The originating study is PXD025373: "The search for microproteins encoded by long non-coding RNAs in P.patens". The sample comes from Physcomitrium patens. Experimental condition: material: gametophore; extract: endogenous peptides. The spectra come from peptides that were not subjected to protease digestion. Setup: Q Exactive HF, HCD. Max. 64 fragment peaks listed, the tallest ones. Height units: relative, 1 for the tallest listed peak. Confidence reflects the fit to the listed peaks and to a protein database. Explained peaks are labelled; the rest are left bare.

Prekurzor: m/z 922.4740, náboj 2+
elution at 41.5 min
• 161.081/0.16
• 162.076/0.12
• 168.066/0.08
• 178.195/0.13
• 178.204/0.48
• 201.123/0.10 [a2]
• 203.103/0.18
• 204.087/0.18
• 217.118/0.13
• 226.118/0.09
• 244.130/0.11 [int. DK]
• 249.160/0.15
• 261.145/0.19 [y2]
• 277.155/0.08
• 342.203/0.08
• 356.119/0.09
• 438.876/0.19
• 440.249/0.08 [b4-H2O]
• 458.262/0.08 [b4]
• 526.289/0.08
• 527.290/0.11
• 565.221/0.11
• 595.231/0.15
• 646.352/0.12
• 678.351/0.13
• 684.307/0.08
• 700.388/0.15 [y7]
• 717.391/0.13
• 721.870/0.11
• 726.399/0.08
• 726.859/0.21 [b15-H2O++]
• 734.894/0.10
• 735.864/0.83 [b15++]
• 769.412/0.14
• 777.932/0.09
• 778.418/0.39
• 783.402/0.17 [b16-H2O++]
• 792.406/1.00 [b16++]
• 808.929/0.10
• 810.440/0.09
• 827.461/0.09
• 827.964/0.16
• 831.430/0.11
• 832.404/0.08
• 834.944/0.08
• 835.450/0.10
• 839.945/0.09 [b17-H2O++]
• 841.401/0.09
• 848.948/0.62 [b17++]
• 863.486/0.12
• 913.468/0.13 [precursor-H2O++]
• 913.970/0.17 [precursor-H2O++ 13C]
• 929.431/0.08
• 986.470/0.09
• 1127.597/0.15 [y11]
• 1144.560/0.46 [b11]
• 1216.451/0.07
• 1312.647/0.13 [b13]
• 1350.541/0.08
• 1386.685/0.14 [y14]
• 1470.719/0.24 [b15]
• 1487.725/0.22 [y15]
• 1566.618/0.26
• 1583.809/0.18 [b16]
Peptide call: IDKTGSDVRGDPASALLE
Certainty: 0.90
Modified residues: none | Chemical formula: C77H130N22O30 | Calculated mass: 1842.9323 Da | Precursor mass error: +0.6 ppm | Share of listed intensity explained: 49% | Cleavages seen: 8 of 17 | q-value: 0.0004